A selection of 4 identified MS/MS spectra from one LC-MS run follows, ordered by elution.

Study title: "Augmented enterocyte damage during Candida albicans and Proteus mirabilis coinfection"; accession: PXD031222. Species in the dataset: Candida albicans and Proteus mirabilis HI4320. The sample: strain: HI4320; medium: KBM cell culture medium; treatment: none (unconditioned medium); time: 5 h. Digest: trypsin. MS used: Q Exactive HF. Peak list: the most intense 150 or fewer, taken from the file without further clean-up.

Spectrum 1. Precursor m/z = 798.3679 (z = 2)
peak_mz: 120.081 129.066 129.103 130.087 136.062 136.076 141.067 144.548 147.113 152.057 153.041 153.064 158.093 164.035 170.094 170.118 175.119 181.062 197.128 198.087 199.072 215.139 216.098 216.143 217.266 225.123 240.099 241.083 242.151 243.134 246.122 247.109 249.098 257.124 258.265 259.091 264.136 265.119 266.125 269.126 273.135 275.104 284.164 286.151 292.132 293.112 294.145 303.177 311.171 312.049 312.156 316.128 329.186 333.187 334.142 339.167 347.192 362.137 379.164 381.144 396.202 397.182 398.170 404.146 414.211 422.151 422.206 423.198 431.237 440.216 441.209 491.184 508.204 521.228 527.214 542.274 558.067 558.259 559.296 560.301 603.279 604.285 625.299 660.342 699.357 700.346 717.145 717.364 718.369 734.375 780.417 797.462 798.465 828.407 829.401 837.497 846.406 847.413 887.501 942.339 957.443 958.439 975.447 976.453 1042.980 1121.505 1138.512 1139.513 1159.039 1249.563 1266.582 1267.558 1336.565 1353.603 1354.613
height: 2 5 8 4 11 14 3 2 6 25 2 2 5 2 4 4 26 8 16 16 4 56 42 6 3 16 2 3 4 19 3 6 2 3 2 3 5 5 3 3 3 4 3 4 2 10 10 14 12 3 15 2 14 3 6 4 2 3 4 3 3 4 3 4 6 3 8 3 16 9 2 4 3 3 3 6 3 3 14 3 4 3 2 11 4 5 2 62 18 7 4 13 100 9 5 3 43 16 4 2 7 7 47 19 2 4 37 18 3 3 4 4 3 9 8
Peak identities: 175.12: y1 +R, 303.18: y2 +Q, 431.24: y3 +Q, 559.30: y4 +Q, 660.34: y5 +T, 717.36: y6 +G, 846.41: y7 +E, 975.45: y8 +E, 1138.51: y9 +Y, 1266.58: y10 +Q, 1353.60: y11 +S, 243.13: b2 +EL, 158.09: y1-NH3, 286.15: y2-NH3, 414.21: y3-NH3, 542.27: y4-NH3, 699.36: y6-H2O, 957.44: y8-H2O, 1336.57: y11-NH3, 225.12: b2-H2O, 312.16: b3-H2O, 440.22: b4-H2O, 603.28: b5-H2O, 215.14: a2, 198.09: SQ-H2O internal, 216.10: SQ internal, 241.08: EE-H2O internal, 257.12: QQ internal, 259.09: EE internal, 265.12: YE-CO internal, 275.10: YE-H2O internal, 293.11: YE internal, 379.16: SQY internal, 508.20: SQYE internal, 136.08: imm Y, 216.14: a2 isotope, 560.30: y4 isotope, 604.29: b5-H2O isotope, 718.37: y6 isotope, 847.41: y7 isotope, 958.44: y8-H2O isotope, 976.45: y8 isotope, 1139.51: y9 isotope, 1354.61: y11 isotope
Ranked matches:
- ELSQYEEGTQQQR [99%]

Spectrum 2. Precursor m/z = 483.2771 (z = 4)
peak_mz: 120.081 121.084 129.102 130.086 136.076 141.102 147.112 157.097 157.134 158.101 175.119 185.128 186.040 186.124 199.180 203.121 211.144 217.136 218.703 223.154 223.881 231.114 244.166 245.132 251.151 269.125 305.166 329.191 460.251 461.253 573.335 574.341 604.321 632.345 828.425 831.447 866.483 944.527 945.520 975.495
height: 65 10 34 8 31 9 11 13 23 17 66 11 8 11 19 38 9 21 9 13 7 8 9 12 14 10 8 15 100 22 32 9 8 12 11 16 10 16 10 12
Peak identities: 175.12: y1 +R, 460.25: y4 +GVE, 573.34: y5 +I, 185.13: b2 +AL, 831.45: b8, 944.53: b9 +L, 157.13: a2, 461.25: y4 isotope, 574.34: y5 isotope
Ranked matches:
- ALTAHHTVLISNVIGVER [90%]

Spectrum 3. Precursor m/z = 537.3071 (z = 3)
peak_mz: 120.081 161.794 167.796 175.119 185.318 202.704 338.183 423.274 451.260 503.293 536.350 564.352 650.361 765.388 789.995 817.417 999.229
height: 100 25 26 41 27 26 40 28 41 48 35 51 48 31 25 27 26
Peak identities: 175.12: y1 +R, 503.29: y4 +SQL, 650.36: y5 +F, 765.39: y6 +D, 564.35: b5, 338.18: LSH internal, 120.08: imm F
Ranked matches:
- LLSHLLPADFSQLR [90%]

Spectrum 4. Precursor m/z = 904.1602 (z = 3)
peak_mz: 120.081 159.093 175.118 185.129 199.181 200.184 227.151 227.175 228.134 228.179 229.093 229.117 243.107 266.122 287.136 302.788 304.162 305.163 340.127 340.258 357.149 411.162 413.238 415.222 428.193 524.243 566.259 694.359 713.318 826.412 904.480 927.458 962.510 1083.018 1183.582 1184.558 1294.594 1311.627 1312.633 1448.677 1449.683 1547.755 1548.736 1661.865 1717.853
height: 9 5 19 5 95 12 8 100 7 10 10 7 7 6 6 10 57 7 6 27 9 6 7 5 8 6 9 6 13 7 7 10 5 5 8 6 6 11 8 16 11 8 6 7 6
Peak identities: 175.12: y1 +R, 304.16: y2 +E, 566.26: y4 +FD, 713.32: y5 +F, 826.41: y6 +L, 927.46: y7 +T, 1183.58: y9 +QQ, 1311.63: y10 +Q, 1448.68: y11 +H, 1547.76: y12 +V, 1717.85: y14 +GL, 227.18: b2 +II, 340.26: b3 +L, 287.14: y2-NH3, 1294.59: y10-NH3, 199.18: a2, 185.13: AL internal, 228.13: IN internal, 229.09: NN internal, 243.11: NQ internal, 266.12: HQ internal, 357.15: NNQ internal, 120.08: imm F, 200.18: a2 isotope, 228.18: b2 isotope, 305.16: y2 isotope, 1312.63: y10 isotope, 1449.68: y11 isotope
Ranked matches:
- IILINNQALGLVHQQQTLFFDER [99%]